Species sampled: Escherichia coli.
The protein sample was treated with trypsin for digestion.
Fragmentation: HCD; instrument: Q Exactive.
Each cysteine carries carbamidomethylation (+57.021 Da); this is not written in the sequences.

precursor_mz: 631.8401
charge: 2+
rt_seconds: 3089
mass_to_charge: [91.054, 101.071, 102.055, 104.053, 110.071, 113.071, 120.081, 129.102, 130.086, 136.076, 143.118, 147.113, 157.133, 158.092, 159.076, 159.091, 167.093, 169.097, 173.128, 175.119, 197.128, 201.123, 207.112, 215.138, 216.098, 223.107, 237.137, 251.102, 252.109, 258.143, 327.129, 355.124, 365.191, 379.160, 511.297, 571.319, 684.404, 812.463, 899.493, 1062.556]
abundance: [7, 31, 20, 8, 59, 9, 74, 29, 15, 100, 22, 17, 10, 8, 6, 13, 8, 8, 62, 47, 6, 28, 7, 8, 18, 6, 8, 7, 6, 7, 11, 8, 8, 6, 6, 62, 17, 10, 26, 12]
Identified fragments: 136.076 (Imm-Y); 571.319 (y5); 173.128 (a2); 175.119 (y1); 101.071 (Imm-Q); 201.123 (b2); 899.493 (y8); 216.098 (int. SQ); 684.404 (y6); 1062.556 (y9); 812.463 (y7); 169.097 (int. PA); 158.092 (y1-17); 251.102 (int. YS); 379.160 (int. YSQ); 223.107 (int. YS-28)
Plausible peptides:
1) SLYSQLPAIDR: 0.99
Monoisotopic mass: 1261.6667 Da; Share of listed intensity explained: 55%; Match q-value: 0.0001; From protein: L-seryl-tRNA(Sec) selenium transferase (selA, P0A822); Organism: Escherichia coli; Precursor neutral mass: 1261.666 Da; Residues the ladder does not order: S1-L2, P7-D10